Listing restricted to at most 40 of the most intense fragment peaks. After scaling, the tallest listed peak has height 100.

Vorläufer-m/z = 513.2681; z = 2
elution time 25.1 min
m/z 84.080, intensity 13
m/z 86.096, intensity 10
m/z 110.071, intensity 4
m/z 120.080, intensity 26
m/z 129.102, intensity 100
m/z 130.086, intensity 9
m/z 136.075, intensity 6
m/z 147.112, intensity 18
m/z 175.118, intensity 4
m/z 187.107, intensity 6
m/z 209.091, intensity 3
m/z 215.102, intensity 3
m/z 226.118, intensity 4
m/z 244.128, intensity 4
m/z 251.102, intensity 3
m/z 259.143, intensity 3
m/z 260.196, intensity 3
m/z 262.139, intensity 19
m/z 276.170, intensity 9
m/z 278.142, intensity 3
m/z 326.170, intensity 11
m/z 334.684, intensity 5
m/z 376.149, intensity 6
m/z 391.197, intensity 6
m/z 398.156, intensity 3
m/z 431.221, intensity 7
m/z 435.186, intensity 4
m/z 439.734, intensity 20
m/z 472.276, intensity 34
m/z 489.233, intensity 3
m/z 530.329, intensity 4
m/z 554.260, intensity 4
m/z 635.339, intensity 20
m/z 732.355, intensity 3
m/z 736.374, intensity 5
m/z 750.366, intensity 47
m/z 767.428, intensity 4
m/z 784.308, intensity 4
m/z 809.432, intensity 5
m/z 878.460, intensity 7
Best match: FKDYPIDK [0.99]
Modified residues: none
Chemical formula: C49H72N10O14
Theoretical neutral mass: 1024.5229 Da
Share of listed intensity explained: 85%
Cleavages seen: 6 of 7
Measured neutral mass: 1024.522 Da
Residues the ladder does not order: P5-I6
Fragment matches:
m/z 84.080, intensity 13, annotation imm K-NH3
m/z 86.096, intensity 10, annotation imm L/I
m/z 110.071, intensity 4, annotation ?
m/z 120.080, intensity 26, annotation imm F
m/z 129.102, intensity 100, annotation y(1)-H2O
m/z 130.086, intensity 9, annotation y(1)-NH3
m/z 136.075, intensity 6, annotation imm Y
m/z 147.112, intensity 18, annotation y(1)
m/z 175.118, intensity 4, annotation ?
m/z 187.107, intensity 6, annotation ?
m/z 209.091, intensity 3, annotation ?
m/z 215.102, intensity 3, annotation ?
m/z 226.118, intensity 4, annotation ?
m/z 244.128, intensity 4, annotation y(2)-H2O
m/z 251.102, intensity 3, annotation ?
m/z 259.143, intensity 3, annotation b(2)-NH3
m/z 260.196, intensity 3, annotation ?
m/z 262.139, intensity 19, annotation y(2)
m/z 276.170, intensity 9, annotation b(2)
m/z 278.142, intensity 3, annotation ?
m/z 326.170, intensity 11, annotation int(PID)
m/z 334.684, intensity 5, annotation ?
m/z 376.149, intensity 6, annotation int(DYP)
m/z 391.197, intensity 6, annotation b(3)
m/z 398.156, intensity 3, annotation ?
m/z 431.221, intensity 7, annotation y(7)-NH3^2+
m/z 435.186, intensity 4, annotation ?
m/z 439.734, intensity 20, annotation y(7)^2+
m/z 472.276, intensity 34, annotation y(4)
m/z 489.233, intensity 3, annotation int(DYPI)
m/z 530.329, intensity 4, annotation ?
m/z 554.260, intensity 4, annotation b(4)
m/z 635.339, intensity 20, annotation y(5)
m/z 732.355, intensity 3, annotation y(6)-H2O
m/z 736.374, intensity 5, annotation ?
m/z 750.366, intensity 47, annotation y(6)
m/z 767.428, intensity 4, annotation ?
m/z 784.308, intensity 4, annotation ?
m/z 809.432, intensity 5, annotation ?
m/z 878.460, intensity 7, annotation y(7)

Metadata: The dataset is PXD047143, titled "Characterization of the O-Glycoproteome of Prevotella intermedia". The sample originates from Prevotella intermedia ATCC 25611 = DSM 20706. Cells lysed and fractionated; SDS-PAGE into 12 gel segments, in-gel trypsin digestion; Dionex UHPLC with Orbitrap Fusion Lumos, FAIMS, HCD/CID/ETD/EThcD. Experimental condition: strain: ATCC 25611. Proteolysis: trypsin. Instrument = Orbitrap Fusion Lumos.